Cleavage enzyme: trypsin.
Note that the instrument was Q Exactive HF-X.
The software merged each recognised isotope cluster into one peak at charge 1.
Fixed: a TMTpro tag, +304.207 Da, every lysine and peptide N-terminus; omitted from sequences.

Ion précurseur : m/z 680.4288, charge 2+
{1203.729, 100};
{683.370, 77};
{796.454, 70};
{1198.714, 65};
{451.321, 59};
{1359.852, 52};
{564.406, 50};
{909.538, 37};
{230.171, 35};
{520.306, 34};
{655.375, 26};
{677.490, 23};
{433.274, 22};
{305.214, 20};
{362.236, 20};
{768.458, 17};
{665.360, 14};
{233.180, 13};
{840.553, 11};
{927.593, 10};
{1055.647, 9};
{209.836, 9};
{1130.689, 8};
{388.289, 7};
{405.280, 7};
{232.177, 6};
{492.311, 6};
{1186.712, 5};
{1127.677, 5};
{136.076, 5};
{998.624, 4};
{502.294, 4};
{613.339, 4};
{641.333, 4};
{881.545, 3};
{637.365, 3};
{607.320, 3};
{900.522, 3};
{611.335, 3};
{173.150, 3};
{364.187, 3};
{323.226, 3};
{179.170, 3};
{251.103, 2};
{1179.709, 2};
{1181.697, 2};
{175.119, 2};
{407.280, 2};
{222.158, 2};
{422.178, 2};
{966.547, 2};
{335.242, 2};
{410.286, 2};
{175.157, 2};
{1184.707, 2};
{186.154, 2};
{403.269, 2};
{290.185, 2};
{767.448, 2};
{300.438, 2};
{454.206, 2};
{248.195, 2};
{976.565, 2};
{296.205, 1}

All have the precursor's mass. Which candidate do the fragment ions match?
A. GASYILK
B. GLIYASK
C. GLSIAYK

Final answer: A, GASYILK. Totals of matched b and y ions: 12 for A, 4 for B and 4 for C.

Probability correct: 99%
Fragment ions: 683.370 b(4); 796.454 b(5); 451.321 y(1); 1359.852 p; 564.406 y(2); 909.538 b(6); 520.306 b(3); 655.375 a(4); 677.490 y(3); 433.274 b(2); 305.214 intact tag; 362.236 b(1); 768.458 a(5); 665.360 b(4)-H2O; 840.553 y(4); 927.593 y(5); 405.280 a(2); 492.311 a(3); 136.076 imm(Y); 998.624 y(6); 502.294 b(3)-H2O; 881.545 a(6); 364.187 internal-SYI; 251.103 internal-SY